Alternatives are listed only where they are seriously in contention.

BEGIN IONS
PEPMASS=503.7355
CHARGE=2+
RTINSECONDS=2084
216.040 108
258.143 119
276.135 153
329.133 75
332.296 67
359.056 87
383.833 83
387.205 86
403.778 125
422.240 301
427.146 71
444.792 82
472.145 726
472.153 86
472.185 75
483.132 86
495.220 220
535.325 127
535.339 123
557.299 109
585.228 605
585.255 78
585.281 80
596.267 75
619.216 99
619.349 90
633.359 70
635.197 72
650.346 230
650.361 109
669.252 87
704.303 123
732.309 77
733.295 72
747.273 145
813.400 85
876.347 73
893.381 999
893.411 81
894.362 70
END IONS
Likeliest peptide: IY[Phospho]DIFQK
Chance of being right: 0.85
Runners-up: IY[Phospho]DLFQK (prob. 0.15)
Chemical formula: C45H68N9O15P | Calculated monoisotopic mass: 1005.4572 Da | Precursor mass error: -0.8 ppm | Bonds covered: 5 of 6 | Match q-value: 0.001 | Order not shown by the fragments: Q6-K7
Peaks accounted for (top candidate):
422.24	y3
535.33	y4
650.35	y5
893.38	y6
472.15	b3
585.23	b4
732.31	b5
258.14	y2-NH3
876.35	y6-NH3
704.30	a5
495.22	parent-NH3 2+
276.14	int. FQ
619.22	int. Y[Phospho]DIF

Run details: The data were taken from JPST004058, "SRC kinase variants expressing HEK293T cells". The sample is from Homo sapiens. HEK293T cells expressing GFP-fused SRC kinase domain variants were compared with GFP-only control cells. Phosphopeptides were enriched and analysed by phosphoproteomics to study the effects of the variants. Sample details: strain: HEK293T; material: cell lysate; extract: TiO2 phosphopeptide enrichment. The peptides come from proteins digested with trypsin.